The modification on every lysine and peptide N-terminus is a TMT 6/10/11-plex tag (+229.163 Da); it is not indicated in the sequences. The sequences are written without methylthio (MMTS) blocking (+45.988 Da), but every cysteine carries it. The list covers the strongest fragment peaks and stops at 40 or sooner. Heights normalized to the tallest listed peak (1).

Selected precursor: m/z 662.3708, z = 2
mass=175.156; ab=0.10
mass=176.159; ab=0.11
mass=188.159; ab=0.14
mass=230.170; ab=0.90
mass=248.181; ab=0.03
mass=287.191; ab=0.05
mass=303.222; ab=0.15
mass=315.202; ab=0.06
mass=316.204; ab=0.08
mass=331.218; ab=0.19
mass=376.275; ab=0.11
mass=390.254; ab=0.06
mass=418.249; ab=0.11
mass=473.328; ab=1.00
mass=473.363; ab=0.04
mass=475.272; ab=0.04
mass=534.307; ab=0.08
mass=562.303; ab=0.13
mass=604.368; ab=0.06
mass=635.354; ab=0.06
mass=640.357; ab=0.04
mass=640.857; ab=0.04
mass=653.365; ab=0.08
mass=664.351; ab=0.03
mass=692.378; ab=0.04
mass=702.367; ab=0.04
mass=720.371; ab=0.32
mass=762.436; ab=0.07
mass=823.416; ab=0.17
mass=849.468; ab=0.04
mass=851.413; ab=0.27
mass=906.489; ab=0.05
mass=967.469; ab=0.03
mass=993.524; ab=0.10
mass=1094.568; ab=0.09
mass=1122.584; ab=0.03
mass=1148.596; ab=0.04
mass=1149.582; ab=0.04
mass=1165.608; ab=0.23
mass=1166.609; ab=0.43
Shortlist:
  TSGSTGMPK, 99%
Monoisotopic mass: 1322.7270 Da
Share of listed intensity explained: 71%
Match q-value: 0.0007
Organism: Oryctolagus cuniculus
Specificity: one end was not made by the enzyme
Annotation:
cleaved tag: 230.170
a1: 303.222
b1: 331.218
y1: 376.275
a2: 390.254
b2: 418.249
y2: 473.328
b3: 475.272
a4: 534.307
b4: 562.303
y3: 604.368
parent-H2O²⁺: 653.365
a6: 692.378
b6-H2O: 702.367
b6: 720.371
y5: 762.436
a7: 823.416
y6: 849.468
b7: 851.413
y7: 906.489
y8: 993.524

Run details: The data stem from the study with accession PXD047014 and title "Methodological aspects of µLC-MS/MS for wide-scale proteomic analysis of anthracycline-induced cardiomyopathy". Biological source: Oryctolagus cuniculus. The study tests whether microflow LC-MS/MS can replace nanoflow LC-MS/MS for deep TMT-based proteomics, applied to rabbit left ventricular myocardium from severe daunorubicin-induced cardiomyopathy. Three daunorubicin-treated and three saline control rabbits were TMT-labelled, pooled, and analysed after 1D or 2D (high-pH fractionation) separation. Experimental condition: strain: New Zealand White; material: left ventricular myocardium; tmt channels: daunorubicin-treated and saline control, 3 animals each. The digestion used trypsin. Fragmentation: HCD; instrument: Q Exactive.